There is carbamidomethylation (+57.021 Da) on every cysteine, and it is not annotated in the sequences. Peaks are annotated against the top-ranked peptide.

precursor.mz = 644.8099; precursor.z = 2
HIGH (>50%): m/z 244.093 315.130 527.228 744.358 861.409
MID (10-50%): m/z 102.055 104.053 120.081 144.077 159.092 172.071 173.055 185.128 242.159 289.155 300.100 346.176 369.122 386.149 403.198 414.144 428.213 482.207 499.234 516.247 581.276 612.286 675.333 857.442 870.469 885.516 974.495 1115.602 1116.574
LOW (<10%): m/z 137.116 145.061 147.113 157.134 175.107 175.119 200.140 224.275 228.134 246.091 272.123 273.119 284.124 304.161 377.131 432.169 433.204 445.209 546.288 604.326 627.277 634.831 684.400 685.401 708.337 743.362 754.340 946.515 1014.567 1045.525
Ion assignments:
Imm-E 102.055
a1 145.061
Imm-W 159.092
b1 173.055
y1 175.119
b2 244.093
y2 304.161
b3 315.130
b4 428.213
y3 433.204
y4 546.288
y5 675.333
y6 861.409
y7 974.495
y8 1045.525
y9 1116.574
Candidate: (+43.01)-EAAIWELEER
Estimated confidence: confident, 99%
PTMs: carbamylation on the N-terminus
Theoretical neutral mass: 1287.6095 Da
Mass error: -3.3 ppm
Matched intensity: 39%
Bonds covered: 9 of 9
Protein: STE20-like serine/threonine-protein kinase (SLK, Q9H2G2)
Precursor neutral mass: 1287.605 Da
Order not shown by the fragments: none

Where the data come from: Derived from Homo sapiens. Recorded for this sample: material: cells; strain: 143B.TK- and its rho0 derivative (mixed); method: SILAC labelling, Q Exactive; silac mix: rho0 cells versus parental 143B.TK- cells. Digestion was done with trypsin. Fragmentation type: HCD.